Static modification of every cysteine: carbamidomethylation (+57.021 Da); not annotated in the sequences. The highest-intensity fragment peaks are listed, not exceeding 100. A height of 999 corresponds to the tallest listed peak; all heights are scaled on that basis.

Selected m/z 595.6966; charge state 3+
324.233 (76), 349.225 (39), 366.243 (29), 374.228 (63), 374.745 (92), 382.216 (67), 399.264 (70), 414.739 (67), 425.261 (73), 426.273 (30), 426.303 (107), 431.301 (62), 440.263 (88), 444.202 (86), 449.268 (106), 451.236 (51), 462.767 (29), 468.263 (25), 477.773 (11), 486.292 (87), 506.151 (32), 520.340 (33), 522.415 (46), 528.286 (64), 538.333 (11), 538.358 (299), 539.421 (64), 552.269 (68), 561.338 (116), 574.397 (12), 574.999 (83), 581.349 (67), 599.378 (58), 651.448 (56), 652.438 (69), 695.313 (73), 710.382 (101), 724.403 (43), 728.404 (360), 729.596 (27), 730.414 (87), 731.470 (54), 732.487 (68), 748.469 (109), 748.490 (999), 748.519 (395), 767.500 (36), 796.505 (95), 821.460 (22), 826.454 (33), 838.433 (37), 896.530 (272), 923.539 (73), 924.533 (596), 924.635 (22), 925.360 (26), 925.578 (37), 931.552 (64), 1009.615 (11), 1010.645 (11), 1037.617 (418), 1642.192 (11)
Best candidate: ESLRLEPVIPILLHR
Confidence: probable
Formula: C82H141N23O21
Calculated mass: 1784.0672 Da
Precursor error: +0.4 ppm
Bonds covered: 6 of 14
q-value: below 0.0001
Observed mass: 1784.068 Da
Assigned peaks:
324.23 → internal IPI
366.24 → y6-NH3++
374.75 → y6++
425.26 → y3
431.30 → y7++
462.77 → b8++
468.26 → b4-H2O
520.34 → y4-H2O
538.36 → y4
581.35 → b5-H2O
651.45 → y5
710.38 → b6-H2O
728.40 → b6
731.47 → y6-NH3
748.49 → y6
896.53 → a8
924.53 → b8
1009.62 → a9
1037.62 → b9

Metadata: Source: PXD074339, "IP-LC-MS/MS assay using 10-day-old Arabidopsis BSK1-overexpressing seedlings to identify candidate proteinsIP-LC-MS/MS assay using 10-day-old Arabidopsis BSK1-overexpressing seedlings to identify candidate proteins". Biological source: Arabidopsis thaliana. Recorded for this sample: material: seedlings; time: 10 days; extract: anti-GFP immunoprecipitation. Proteins were digested with trypsin. Measured on timsTOF Pro (CID).